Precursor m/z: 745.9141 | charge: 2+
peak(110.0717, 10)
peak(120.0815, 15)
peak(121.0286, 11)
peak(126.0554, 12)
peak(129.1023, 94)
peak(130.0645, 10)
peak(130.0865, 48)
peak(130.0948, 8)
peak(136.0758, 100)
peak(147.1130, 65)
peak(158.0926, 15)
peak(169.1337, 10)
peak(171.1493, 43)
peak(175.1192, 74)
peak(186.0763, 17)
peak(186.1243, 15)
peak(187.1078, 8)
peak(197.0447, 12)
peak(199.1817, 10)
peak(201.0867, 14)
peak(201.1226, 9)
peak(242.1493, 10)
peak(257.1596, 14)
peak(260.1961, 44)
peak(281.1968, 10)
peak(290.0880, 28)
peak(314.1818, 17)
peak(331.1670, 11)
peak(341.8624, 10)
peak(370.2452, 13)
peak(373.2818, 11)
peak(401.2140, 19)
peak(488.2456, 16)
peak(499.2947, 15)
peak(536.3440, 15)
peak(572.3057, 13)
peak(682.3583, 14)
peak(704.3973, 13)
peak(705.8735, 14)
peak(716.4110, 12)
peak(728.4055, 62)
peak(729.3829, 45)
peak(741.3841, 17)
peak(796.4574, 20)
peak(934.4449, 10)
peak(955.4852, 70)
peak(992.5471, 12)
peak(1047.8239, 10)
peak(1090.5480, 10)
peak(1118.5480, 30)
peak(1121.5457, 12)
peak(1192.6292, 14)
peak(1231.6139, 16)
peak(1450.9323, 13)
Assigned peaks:
y1 +K 147.11
y2 +I 260.20
y3 +L 373.28
y4 +Y 536.34
y9 992.55
y11 +AE 1192.63
b2 +KG 186.12
b4 +LA 370.25
b5 +E 499.29
b8 +GNA 741.38
b10 +VD 955.49
b11 +Y 1118.55
y1-H2O 129.10
y1-NH3 130.09
b3-H2O 281.20
a11 1090.55
int GLA 242.15
immonium Y 136.08
Putative peptide: KGLAEGNAVDYLIK [confident]
PTMs: none
Monoisotopic mass: 1489.8140 Da
Explained intensity: 48%
Neutral mass: 1489.814 Da
Stretches of unproven order: K1-G2, G6-A8, V9-D10

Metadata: Proteolysis was carried out with trypsin. How were the spectra acquired? On Q Exactive, using HCD.